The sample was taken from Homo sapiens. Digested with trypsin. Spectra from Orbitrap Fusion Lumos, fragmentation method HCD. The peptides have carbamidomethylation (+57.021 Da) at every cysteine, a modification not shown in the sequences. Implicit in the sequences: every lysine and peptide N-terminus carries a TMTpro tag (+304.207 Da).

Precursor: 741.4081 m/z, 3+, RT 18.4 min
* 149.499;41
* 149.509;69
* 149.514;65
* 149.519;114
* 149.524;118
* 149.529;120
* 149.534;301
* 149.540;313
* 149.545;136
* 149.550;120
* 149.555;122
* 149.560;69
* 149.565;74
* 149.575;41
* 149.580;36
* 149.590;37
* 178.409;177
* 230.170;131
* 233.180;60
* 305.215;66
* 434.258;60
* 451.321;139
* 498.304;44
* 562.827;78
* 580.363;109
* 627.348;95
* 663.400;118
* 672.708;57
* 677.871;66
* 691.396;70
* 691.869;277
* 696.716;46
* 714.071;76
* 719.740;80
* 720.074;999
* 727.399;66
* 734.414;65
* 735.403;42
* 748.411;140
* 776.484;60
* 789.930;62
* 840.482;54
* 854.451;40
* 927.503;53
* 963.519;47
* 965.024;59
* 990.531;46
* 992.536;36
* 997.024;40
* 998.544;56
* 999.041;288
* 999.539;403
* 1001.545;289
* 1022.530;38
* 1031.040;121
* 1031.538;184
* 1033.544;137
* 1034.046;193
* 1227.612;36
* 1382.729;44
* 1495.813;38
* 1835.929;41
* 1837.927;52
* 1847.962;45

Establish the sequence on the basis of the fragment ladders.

Precursor m/z 741.4081 at 3+ works out to 2221.202 Da neutral mass.

y ions: C-terminus first, starting mass water plus a proton (19.018):
y1 451.321: +432.303 = K(+304.21)
y2 580.363: +129.042 = E
y3 727.399: +147.036 = M(+15.99)
y4 840.482: +113.083 = L/I
y ion 1227.612: +387.130 = an unassigned stretch
From the end of the y ladder to the whole peptide (MH+): 994.60 = an unassigned stretch

b ladder from the N-terminus, baseline proton = 1.007:
b1 434.258: +433.251 = E with the terminal +304.21
b ion 1382.729: +948.471 = an unassigned stretch
b ion 1495.813: +113.084 = L/I
What remains between the final b ion and the whole peptide (MH+, less water)? 708.39 = an unassigned stretch

Given the precursor mass, the b ion at 434.258 and the y ion at 1227.612 break bonds that are 561.35 apart: a mass that would fit E + K(+304.21)

Sequence with mass gaps: E{561.35}{387.130}LM[+15.9949]EK. L stands for leucine or isoleucine, which have the same mass.

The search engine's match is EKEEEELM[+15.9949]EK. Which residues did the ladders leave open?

561.35: K[+304.2071]E, 561.345 by calculation
387.130: EEE, 387.128 by calculation
Calculated mass 2221.197 Da; observed 2221.202 Da.

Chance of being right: 0.99
Annotation: 451.321 -> y(1) +K | 580.363 -> y(2) +E | 727.399 -> y(3) +M[+15.9949] | 840.482 -> y(4) +L | 1227.612 -> y(7) +EEE | 434.258 -> b(1) +E | 498.304 -> b(3) 2+ +KE | 562.827 -> b(4) 2+ +E | 627.348 -> b(5) 2+ +E | 1382.729 -> b(6) +E | 691.869 -> b(6) 2+ | 1495.813 -> b(7) +L | 748.411 -> b(7) 2+ | 663.400 -> y(3)-CH4SO | 776.484 -> y(4)-CH4SO | 720.074 -> p-CH4SO 3+ | 735.403 -> p-H2O 3+ | 305.215 -> cleaved tag